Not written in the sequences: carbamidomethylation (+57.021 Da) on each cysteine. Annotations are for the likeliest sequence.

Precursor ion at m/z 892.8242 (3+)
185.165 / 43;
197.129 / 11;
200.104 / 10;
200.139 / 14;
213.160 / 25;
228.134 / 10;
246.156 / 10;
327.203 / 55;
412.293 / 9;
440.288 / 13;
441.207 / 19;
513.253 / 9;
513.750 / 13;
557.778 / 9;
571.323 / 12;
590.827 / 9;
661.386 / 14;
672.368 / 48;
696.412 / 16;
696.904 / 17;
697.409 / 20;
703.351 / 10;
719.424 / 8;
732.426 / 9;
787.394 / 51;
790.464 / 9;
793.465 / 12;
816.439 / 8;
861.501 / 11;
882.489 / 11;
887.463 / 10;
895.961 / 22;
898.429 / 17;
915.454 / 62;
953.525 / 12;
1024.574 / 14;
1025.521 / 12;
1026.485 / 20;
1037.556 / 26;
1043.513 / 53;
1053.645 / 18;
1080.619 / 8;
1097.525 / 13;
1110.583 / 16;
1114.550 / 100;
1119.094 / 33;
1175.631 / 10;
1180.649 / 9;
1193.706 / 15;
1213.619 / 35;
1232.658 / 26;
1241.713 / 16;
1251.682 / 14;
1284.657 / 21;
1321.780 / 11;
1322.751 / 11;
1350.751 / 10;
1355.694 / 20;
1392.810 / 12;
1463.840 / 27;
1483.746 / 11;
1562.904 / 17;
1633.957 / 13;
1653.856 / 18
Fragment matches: y2 at 246.156; y10-H2O++ at 513.253; y10-NH3++ at 513.750; b12++ at 590.827; b14++ at 696.904; b14++ 13C at 697.409; b15++ at 732.426; y10-H2O at 1025.521; y10-NH3 at 1026.485; y10 at 1043.513; b12 at 1180.649; y12 at 1213.619; b26++ at 1251.682; y13 at 1284.657; b14 at 1392.810; b15 at 1463.840; b17 at 1633.957
Match: (ac)-M(ox)GPGARLAALLAVLALGTGDPERAAAR
ID confidence: 0.60
Could also be: none found
Observed mass: 2675.451 Da

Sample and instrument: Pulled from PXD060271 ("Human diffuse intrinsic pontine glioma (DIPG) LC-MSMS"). Taxon: Homo sapiens. Recorded for this sample: material: cells; extract: anti-Flag immunoprecipitation. Enzyme: trypsin. Instrument = Q Exactive HF; fragmentation = HCD.